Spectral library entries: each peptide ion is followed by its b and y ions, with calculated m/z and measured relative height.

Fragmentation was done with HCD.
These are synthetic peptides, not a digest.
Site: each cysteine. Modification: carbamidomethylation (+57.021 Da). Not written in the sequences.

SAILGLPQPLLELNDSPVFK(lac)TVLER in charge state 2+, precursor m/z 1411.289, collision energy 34
175.119 [854] = y1 | 272.160 [498] = b3 | 385.245 [217] = b4 | 442.266 [630] = b5 | 617.362 [284] = y5 | 817.478 [259] = y6 | 1160.667 [508] = y9 | 1247.699 [1000] = y10 | 1476.769 [482] = y12 | 1589.853 [604] = y13 |
1718.896 [343] = y14

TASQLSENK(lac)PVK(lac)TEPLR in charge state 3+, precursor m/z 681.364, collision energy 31
173.092 [306] = b2 | 175.119 [1000] = y1 | 288.203 [117] = y2 | 385.256 [128] = y3 | 388.183 [127] = b4 | 501.267 [251] = b5 | 506.295 [483] = y8^2+ | 514.298 [206] = y4 | 516.254 [110] = b9^2+ | 588.299 [20] = b6 |
606.353 [200] = y9^2+ | 615.346 [280] = y5 | 771.412 [36] = y12^2+ | 815.462 [387] = y6 | 827.954 [91] = y13^2+ | 829.418 [95] = b14^2+ | 914.531 [81] = y7 | 935.499 [100] = y15^2+ | 1011.583 [757] = y8 | 1031.500 [52] = b9 |
1227.622 [44] = b11 | 1325.742 [14] = y10

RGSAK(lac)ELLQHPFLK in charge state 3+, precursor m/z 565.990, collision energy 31
147.113 [989] = y1 | 204.136 [66] = y3^2+ | 260.197 [302] = y2 | 286.661 [223] = b5^2+ | 301.162 [127] = b3 | 351.182 [435] = b6^2+ | 407.265 [319] = y3 | 407.725 [25] = b7^2+ | 441.763 [43] = y7^2+ | 464.267 [61] = b8^2+ |
504.318 [484] = y4 | 572.315 [259] = b5 | 596.825 [158] = b10^2+ | 641.377 [748] = y5 | 701.358 [1000] = b6 | 718.886 [410] = b12^2+ | 769.436 [505] = y6 | 770.430 [174] = y13^2+ | 814.442 [498] = b7 | 882.520 [223] = y7 |
927.526 [127] = b8 | 1055.584 [318] = b9 | 1124.646 [70] = y9 | 1192.643 [157] = b10

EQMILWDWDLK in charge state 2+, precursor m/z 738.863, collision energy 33
147.113 [370] = y1 | 258.108 [788] = b2 | 260.197 [350] = y2 | 375.224 [324] = y3 | 389.149 [345] = b3 | 502.233 [57] = b4 | 561.303 [542] = y4 | 676.330 [486] = y5 | 801.396 [37] = b6 | 862.409 [734] = y6 |
975.493 [1000] = y7 | 1088.578 [349] = y8 | 1219.618 [408] = y9

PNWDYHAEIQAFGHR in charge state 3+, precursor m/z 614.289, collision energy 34
175.119 [1000] = y1 | 212.103 [414] = b2 | 369.199 [268] = y3 | 407.169 [273] = b6^2+ | 442.688 [110] = b7^2+ | 507.209 [444] = b8^2+ | 513.209 [141] = b4 | 516.268 [322] = y4 | 563.751 [59] = b9^2+ | 583.297 [354] = y10^2+ |
587.305 [699] = y5 | 627.781 [68] = b10^2+ | 664.828 [158] = y11^2+ | 676.273 [104] = b5 | 715.363 [773] = y6 | 722.342 [153] = y12^2+ | 815.381 [114] = y13^2+ | 828.448 [452] = y7 | 872.403 [244] = y14^2+ | 884.369 [83] = b7 |
957.490 [581] = y8 | 1028.527 [845] = y9 | 1126.495 [71] = b9 | 1165.586 [185] = y10

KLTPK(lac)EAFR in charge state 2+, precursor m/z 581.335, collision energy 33
175.119 [245] = y1 | 242.186 [132] = b2 | 322.187 [17] = y2 | 343.234 [102] = b3 | 361.695 [15] = y5^2+ | 393.224 [74] = y3 | 410.222 [227] = y6^2+ | 460.745 [115] = y7^2+ | 522.267 [51] = y4 | 722.383 [47] = y5 |
819.436 [1000] = y6 | 920.484 [725] = y7 | 1033.568 [354] = y8

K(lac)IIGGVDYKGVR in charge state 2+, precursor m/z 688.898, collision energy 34
175.119 [835] = y1 | 314.207 [653] = b2 | 427.292 [109] = b3 | 484.313 [336] = b4 | 541.334 [1000] = b5 | 640.403 [808] = b6 | 755.430 [151] = b7

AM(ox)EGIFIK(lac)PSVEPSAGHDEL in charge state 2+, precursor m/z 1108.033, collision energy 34
219.080 [188] = b2 | 348.122 [83] = b3 | 405.144 [292] = b4 | 513.230 [130] = y4 | 518.228 [123] = b5 | 527.246 [79] = y10^2+ | 570.252 [131] = y5 | 641.289 [138] = y6 | 665.296 [120] = b6 | 728.321 [65] = y7 |
778.380 [101] = b7 | 825.374 [1000] = y8 | 954.416 [97] = y9 | 1053.485 [72] = y10 | 1140.517 [117] = y11 | 1237.570 [907] = y12 | 1437.686 [285] = y13 | 1550.770 [96] = y14

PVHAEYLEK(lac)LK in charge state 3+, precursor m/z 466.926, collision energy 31
147.113 [401] = y1 | 197.128 [54] = b2 | 230.660 [20] = y3^2+ | 260.197 [247] = y2 | 267.637 [253] = b5^2+ | 295.181 [40] = y4^2+ | 334.187 [220] = b3 | 349.169 [135] = b6^2+ | 351.723 [14] = y5^2+ | 405.224 [108] = b4 |
460.313 [315] = y3 | 470.232 [33] = b8^2+ | 534.267 [462] = b5 | 589.356 [1000] = y4 | 601.824 [3] = y9^2+ | 651.359 [22] = y10^2+ | 697.330 [467] = b6 | 702.440 [839] = y5 | 810.414 [84] = b7 | 865.503 [165] = y6 |
939.457 [77] = b8 | 994.546 [21] = y7 | 1065.583 [13] = y8